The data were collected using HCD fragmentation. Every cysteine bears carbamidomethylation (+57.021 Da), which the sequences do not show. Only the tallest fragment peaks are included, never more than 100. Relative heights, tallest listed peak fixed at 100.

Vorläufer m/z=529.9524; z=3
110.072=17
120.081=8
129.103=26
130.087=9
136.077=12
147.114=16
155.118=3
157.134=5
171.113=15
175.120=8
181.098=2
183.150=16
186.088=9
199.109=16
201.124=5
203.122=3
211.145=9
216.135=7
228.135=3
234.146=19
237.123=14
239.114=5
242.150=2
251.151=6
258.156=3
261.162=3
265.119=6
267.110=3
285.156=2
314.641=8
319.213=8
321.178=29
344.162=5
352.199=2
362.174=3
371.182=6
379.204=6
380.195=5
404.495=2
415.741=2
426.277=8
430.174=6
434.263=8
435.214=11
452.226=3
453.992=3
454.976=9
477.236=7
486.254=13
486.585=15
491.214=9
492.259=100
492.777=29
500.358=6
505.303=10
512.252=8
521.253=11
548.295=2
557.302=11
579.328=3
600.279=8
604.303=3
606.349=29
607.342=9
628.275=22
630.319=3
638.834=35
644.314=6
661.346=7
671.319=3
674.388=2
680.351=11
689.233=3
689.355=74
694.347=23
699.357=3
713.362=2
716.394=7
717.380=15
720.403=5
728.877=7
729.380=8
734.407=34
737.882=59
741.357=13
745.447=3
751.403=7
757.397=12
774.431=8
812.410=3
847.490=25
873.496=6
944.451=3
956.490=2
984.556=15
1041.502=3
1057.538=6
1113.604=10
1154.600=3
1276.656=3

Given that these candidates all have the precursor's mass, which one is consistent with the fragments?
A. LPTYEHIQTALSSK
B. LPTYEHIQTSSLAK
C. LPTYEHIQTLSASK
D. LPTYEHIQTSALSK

The answer is A. Ion matches (b and y): 21 for A, 17 for B, 18 for C and 18 for D.

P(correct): 99%
Peak labels:
110.072,H immonium
129.103,y1-H2O
130.087,y1-NH3
136.077,Y immonium
147.114,y1
171.113,internal PT-CO
181.098,internal PT-H2O
183.150,a2
199.109,internal PT
201.124,internal LS
211.145,b2
216.135,y2-H2O
234.146,y2
237.123,internal TY-CO
239.114,internal EH-CO
242.150,internal IQ
251.151,internal HI
265.119,internal TY
267.110,internal EH
321.178,y3
362.174,b6-H2O^2
371.182,b6^2
380.195,internal EHI
415.741,y8-NH3^2
430.174,internal YEH
434.263,y4
491.214,internal PTYE
492.259,y13^3
492.777,y9^2
505.303,y5
548.295,y10-H2O^2
557.302,y10^2
604.303,b5
606.349,y6
628.275,internal PTYEH
630.319,y11-NH3^2
638.834,y11^2
680.351,y12-H2O^2
689.355,y12^2
713.362,a6
716.394,y7-H2O
717.380,y7-NH3
728.877,y13-H2O^2
729.380,y13-NH3^2
734.407,y7
737.882,y13^2
741.357,b6
847.490,y8
984.556,y9
1113.604,y10
1154.600,b10
1276.656,y11